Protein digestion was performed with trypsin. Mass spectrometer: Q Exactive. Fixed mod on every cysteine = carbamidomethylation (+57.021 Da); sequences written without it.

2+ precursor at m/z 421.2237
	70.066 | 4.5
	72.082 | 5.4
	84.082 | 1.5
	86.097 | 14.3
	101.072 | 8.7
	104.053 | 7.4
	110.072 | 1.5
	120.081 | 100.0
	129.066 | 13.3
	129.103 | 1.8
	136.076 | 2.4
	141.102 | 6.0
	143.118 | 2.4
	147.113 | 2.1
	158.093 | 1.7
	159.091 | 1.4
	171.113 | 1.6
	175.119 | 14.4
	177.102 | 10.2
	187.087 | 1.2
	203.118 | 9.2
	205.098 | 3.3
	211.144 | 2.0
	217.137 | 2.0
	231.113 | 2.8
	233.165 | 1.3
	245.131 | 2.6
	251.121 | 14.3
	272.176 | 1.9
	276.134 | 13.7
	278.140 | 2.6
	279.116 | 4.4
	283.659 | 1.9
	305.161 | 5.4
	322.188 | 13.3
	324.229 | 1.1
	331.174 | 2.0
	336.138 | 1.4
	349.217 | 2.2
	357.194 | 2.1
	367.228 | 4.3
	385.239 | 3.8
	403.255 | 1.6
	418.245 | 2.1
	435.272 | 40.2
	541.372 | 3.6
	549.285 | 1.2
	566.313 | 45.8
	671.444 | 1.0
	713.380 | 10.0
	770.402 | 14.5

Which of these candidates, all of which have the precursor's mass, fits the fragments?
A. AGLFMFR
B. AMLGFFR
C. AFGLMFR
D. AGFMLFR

Final answer: D, AGFMLFR. Count of matched b and y ions: 6 for A, 3 for B, 6 for C and 10 for D.

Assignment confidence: almost certain
Matched peaks: {"86.097": "L/I immonium", "101.072": "a2", "104.053": "M immonium", "120.081": "F immonium", "129.066": "b2", "158.093": "y1-NH3", "175.119": "y1", "177.102": "GF-CO internal", "205.098": "GF internal", "217.137": "ML-CO internal", "245.131": "ML internal", "251.121": "FM-CO internal", "276.134": "b3", "279.116": "FM internal", "283.659": "y4 2+", "305.161": "y2-NH3", "322.188": "y2", "336.138": "GFM internal", "357.194": "y5 2+", "418.245": "y3-NH3", "435.272": "y3", "549.285": "y4-NH3", "566.313": "y4", "713.380": "y5", "770.402": "y6"}